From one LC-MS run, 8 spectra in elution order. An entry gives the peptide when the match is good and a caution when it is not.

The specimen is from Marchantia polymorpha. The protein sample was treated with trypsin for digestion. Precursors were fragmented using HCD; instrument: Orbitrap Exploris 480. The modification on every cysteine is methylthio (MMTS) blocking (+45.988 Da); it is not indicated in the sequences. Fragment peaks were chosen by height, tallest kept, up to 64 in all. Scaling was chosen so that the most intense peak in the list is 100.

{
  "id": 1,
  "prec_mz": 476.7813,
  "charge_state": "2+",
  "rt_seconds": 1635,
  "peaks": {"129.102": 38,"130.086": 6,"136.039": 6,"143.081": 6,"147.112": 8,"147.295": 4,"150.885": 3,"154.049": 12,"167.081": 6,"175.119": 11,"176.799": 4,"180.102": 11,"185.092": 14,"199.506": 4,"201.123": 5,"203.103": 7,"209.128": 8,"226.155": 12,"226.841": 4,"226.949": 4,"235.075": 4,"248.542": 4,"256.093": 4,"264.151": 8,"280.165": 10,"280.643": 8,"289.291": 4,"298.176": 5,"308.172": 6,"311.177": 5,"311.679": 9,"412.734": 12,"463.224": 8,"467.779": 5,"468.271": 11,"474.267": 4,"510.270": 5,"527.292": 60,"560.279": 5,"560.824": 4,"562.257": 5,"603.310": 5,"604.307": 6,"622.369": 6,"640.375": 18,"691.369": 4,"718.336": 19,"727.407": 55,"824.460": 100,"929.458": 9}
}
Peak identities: 203.103: y2; 527.292: y5; 264.151: y5^2; 640.375: y6; 727.407: y7; 824.460: y8; 412.734: y8^2; 226.155: b2; 185.092: y2-18; 510.270: y5-17; 622.369: y6-18; 209.128: b2-17; 467.779: precursor-18^2; 468.271: precursor-17^2; 201.123: internal SL; 280.165: internal PSL-18; 298.176: internal PSL
Peptide matches:
#1 KPSLPARPS (0.99)
Bond coverage: 5 of 8 | Protein: MalT-like TPR region domain-containing protein (AXG93_4295s1260, A0A176WC15) | Position in protein: 94-102 | Observed mass: 951.548 Da | Cleavage: one end was not made by the enzyme

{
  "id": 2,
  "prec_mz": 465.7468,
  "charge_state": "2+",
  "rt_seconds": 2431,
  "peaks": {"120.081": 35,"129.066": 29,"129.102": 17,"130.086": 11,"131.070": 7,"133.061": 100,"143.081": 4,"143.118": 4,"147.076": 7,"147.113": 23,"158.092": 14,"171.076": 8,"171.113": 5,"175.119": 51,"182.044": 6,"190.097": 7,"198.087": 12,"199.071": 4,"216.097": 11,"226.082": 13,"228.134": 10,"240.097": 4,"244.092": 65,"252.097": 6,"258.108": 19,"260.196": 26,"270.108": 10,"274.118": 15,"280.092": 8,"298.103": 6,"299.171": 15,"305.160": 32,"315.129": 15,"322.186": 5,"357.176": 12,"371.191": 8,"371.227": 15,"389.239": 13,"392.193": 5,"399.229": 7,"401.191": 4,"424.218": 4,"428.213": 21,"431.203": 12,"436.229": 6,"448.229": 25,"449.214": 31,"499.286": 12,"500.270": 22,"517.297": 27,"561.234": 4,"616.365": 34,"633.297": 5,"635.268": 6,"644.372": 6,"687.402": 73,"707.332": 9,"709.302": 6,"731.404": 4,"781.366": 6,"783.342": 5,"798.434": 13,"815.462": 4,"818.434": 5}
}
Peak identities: 147.113: y1; 260.196: y2; 389.239: y3; 517.297: y4; 616.365: y5; 687.402: y6; 815.462: y7; 244.092: b2; 315.129: b3; 129.102: y1-18; 130.086: y1-17; 371.227: y3-18; 499.286: y4-18; 500.270: y4-17; 798.434: y7-17; 399.229: y7-18^2; 226.082: b2-18; 298.103: b3-17; 216.097: a2; 299.171: internal QAV; 357.176: internal VQE; 371.191: internal QEL; 428.213: internal AVQE
Peptide matches:
#1 N[Deamidated]QAVQELK (0.95)
Bond coverage: 7 of 7 | Protein: Uncharacterized protein (AXG93_399s1250, A0A176WL04) | Position in protein: 2229-2236 | Observed mass: 929.479 Da

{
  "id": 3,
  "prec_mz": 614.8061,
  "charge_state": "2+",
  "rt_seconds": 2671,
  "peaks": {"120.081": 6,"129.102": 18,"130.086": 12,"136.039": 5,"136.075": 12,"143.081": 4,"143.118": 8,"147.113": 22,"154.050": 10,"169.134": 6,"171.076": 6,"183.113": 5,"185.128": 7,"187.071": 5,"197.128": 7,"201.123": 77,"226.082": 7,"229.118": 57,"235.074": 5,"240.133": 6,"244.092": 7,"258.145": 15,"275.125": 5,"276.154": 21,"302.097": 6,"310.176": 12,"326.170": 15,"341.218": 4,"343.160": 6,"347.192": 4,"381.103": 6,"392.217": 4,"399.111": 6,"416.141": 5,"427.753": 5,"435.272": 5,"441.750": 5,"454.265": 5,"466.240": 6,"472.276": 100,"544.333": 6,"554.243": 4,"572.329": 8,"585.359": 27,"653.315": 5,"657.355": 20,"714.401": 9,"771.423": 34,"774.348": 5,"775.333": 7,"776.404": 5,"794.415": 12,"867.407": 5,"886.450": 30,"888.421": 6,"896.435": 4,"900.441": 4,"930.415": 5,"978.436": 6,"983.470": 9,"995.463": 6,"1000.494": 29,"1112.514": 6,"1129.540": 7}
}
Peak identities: 147.113: y1; 276.154: y2; 472.276: y4; 585.359: y5; 714.401: y6; 771.423: y7; 886.450: y8; 1000.494: y9; 1129.540: y10; 229.118: b2; 343.160: b3; 129.102: y1-18; 130.086: y1-17; 258.145: y2-18; 454.265: y4-18; 983.470: y9-17; 1112.514: y10-17; 201.123: a2; 169.134: internal PV-28; 187.071: internal GE; 197.128: internal PV; 226.082: internal EN-18; 244.092: internal EN; 302.097: internal N[Deamidated]GE; 326.170: internal PVE; 416.141: internal ENN[Deamidated]G
Peptide matches:
#1 VENN[Deamidated]GELPVEK (0.99)
Bond coverage: 9 of 10 | Observed mass: 1227.598 Da

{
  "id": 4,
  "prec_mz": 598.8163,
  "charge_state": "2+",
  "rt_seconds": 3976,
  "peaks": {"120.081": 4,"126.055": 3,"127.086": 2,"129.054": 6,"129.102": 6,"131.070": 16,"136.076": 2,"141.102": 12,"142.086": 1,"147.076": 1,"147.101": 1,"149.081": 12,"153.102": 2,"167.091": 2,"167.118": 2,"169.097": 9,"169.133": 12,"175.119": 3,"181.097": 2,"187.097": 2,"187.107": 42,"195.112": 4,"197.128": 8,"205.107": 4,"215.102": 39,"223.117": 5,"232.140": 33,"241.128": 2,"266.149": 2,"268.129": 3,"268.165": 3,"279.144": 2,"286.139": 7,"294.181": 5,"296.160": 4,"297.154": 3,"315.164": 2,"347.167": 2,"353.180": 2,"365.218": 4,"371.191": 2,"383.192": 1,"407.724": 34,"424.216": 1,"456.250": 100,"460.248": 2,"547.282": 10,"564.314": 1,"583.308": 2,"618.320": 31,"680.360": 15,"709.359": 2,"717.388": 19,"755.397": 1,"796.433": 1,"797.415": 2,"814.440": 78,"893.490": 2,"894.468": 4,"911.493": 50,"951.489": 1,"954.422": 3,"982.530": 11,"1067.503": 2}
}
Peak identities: 175.119: y1; 232.140: y2; 347.167: y3; 460.248: y4; 547.282: y5; 618.320: y6; 717.388: y7; 814.440: y8; 407.724: y8^2; 911.493: y9; 456.250: y9^2; 982.530: y10; 215.102: b2; 286.139: b3; 383.192: b4; 796.433: y8-18; 797.415: y8-17; 893.490: y9-18; 894.468: y9-17; 268.129: b3-18; 187.107: a2; 141.102: internal AP-28; 167.118: internal PP-28; 169.097: internal AP; 169.133: internal PV-28; 195.112: internal PP; 197.128: internal PV; 266.149: internal APP; 268.165: internal VAP; 294.181: internal PPV; 365.218: internal VAPP; 583.308: internal PVASLD
Peptide matches:
#1 DVAPPVASLDGR (0.99)
Bond coverage: 10 of 11 | Protein: Uncharacterized protein (AXG93_4751s1330, A0A176VHF4) | Position in protein: 64-75 | Observed mass: 1195.618 Da | Cleavage: one end was not made by the enzyme

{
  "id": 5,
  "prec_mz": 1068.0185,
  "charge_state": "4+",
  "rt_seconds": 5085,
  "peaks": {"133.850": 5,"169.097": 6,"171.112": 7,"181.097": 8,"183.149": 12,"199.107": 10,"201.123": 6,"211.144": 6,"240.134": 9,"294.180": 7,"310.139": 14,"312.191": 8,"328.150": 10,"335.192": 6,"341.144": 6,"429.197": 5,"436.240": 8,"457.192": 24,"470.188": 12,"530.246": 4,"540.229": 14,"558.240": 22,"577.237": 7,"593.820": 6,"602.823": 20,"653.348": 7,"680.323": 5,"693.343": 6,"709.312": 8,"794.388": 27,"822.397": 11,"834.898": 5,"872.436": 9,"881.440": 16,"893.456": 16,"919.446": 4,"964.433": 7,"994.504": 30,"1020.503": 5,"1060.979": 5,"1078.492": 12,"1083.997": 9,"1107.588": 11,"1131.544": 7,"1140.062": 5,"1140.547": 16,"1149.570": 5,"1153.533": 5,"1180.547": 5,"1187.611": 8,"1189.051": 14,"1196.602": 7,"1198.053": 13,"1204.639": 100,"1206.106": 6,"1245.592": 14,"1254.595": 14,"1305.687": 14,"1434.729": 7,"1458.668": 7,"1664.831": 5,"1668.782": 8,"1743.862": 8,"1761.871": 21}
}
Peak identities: 335.192: y3; 436.240: y4; 693.343: y6; 794.388: y7; 893.456: y8; 994.504: y9; 1107.588: y10; 1204.639: y11; 602.823: y11^2; 1305.687: y12; 653.348: y12^2; 1434.729: y13; 1664.831: y15; 1761.871: y16; 881.440: y16^2; 1078.492: b19^2; 1198.053: b22^2; 1254.595: b23^2; 1187.611: y11-17; 593.820: y11-18^2; 1743.862: y16-18; 872.436: y16-18^2; 919.446: b9-98; 1668.782: b15-18; 834.898: b15-18^2; 1153.533: b21-18^2; 1189.051: b22-18^2; 1245.592: b23-18^2; 201.123: a2; 169.097: internal PA; 171.112: internal TP-28; 181.097: internal TP-18; 183.149: internal PL-28; 199.107: internal TP; 211.144: internal PL; 240.134: internal PAA; 294.180: internal TPL-18; 310.139: internal PTE-18; 312.191: internal TPL; 328.150: internal PTE; 341.144: internal PEN; 429.197: internal ETTP; 457.192: internal PTEE; 470.188: internal PENE; 558.240: internal PTEET; 577.237: internal PSS[Phospho]PK; 680.323: internal PLPENE
Peptide matches:
#1 EVPSS[Phospho]PKPDKETTPLPENEPAAIPTEETPLTVTQETSTK (0.55)
#2 EVPS[Phospho]SPKPDKETTPLPENEPAAIPTEETPLTVTQETSTK (0.15)
#3 EVPSSPKPDKETT[Phospho]PLPENEPAAIPTEETPLTVTQETSTK (0.10)
The fragments leave the site open.
Protein: Uncharacterized protein (AXG93_2381s1380, A0A176VQ56) | Position in protein: 852-890 | Observed mass: 4268.045 Da

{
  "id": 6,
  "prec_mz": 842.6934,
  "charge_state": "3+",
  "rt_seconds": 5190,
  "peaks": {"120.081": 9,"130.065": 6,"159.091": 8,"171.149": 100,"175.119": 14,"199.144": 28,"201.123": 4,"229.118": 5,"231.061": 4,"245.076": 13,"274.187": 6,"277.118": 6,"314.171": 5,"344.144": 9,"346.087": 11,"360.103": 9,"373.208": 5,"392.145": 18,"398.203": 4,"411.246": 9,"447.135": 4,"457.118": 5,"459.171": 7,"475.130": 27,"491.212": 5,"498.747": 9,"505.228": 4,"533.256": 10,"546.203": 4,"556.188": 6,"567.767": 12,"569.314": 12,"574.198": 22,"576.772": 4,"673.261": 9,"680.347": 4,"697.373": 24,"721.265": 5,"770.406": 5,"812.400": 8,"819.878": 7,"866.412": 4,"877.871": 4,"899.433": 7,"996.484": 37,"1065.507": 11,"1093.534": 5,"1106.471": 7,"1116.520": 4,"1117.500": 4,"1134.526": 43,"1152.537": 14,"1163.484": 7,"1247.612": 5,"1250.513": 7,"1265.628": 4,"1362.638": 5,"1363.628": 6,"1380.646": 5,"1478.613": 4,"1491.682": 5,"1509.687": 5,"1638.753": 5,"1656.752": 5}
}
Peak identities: 175.119: y1; 274.187: y2; 411.246: y3; 569.314: y5; 697.373: y6; 812.400: y7; 899.433: y8; 996.484: y9; 498.747: y9^2; 1250.513: y11; 1478.613: y13; 877.871: y15^2; 199.144: b2; 314.171: b3; 673.261: b6; 680.347: y6-17; 1065.507: y10-98; 533.256: y10-98^2; 1152.537: y11-98; 576.772: y11-98^2; 1265.628: y12-98; 1380.646: y13-98; 1509.687: y14-98; 1656.752: y15-98; 171.149: a2; 201.123: internal LS; 229.118: internal EV; 231.061: internal DD; 245.076: internal DE; 277.118: internal FE; 344.144: internal DEV; 346.087: internal DDD; 360.103: internal DDE; 392.145: internal FED; 459.171: internal DDEV; 475.130: internal DDDE; 491.212: internal DEVF; 505.228: internal EVFE; 120.081: F immonium
Peptide matches:
#1 VVDDDEVFEDLSS[Phospho]PSDQGTHVR (0.99)
Bond coverage: 14 of 21 | Protein: Uncharacterized protein (AXG93_1823s1020, A0A176VWK6) | Position in protein: 1789-1810 | Observed mass: 2525.058 Da

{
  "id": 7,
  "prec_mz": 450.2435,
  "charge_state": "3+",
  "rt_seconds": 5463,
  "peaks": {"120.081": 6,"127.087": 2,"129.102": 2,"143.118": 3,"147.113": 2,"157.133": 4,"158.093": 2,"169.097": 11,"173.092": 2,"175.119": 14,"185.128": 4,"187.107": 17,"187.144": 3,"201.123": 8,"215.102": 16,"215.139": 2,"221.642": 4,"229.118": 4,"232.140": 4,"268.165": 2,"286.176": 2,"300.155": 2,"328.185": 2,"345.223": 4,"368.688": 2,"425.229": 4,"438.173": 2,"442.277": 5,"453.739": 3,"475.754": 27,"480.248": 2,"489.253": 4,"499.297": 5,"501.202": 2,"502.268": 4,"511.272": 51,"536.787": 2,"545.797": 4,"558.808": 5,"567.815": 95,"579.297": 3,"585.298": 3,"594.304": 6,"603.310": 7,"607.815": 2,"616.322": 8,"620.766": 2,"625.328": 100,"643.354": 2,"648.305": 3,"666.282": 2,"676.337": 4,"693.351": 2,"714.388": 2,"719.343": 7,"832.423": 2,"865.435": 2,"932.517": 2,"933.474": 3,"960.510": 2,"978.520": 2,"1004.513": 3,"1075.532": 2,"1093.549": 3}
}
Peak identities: none
Peptide matches: none found
Observed mass: 1347.709 Da

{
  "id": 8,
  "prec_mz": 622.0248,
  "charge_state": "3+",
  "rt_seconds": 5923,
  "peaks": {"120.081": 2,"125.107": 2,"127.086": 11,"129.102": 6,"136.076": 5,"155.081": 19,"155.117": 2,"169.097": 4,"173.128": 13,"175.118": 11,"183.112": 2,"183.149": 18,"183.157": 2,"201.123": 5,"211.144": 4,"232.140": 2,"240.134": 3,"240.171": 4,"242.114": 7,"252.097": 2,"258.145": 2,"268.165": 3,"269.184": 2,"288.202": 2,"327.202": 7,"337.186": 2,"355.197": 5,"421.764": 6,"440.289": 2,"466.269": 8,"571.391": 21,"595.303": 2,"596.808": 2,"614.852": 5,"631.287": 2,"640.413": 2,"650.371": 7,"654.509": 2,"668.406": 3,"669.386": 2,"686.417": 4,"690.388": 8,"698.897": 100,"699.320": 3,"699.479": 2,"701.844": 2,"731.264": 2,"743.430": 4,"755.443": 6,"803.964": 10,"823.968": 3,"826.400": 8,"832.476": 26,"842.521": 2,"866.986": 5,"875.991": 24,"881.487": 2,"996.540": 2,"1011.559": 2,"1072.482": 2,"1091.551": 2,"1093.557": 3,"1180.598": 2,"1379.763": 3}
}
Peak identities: 175.118: y1; 288.202: y2; 571.391: y5; 686.417: y6; 842.521: y7; 421.764: y7^2; 614.852: y11^2; 650.371: y12^2; 698.897: y13^2; 755.443: y14^2; 803.964: y15^2; 832.476: y16^2; 875.991: y17^2; 201.123: b2; 258.145: b3; 355.197: b4; 669.386: y6-17; 1011.559: y9-17; 1379.763: y13-17; 690.388: y13-17^2; 823.968: y16-17^2; 866.986: y17-18^2; 183.112: b2-18; 240.134: b3-18; 337.186: b4-18; 173.128: a2; 327.202: a4; 127.086: internal GP-28; 155.081: internal GP; 169.097: internal PA; 183.149: internal PI-28; 211.144: internal PI; 242.114: internal SGP; 268.165: internal GPI
Peptide matches:
#1 LSGPIPASLADRN[Deamidated]GLLLR (0.98)
Bond coverage: 12 of 17 | Observed mass: 1863.053 Da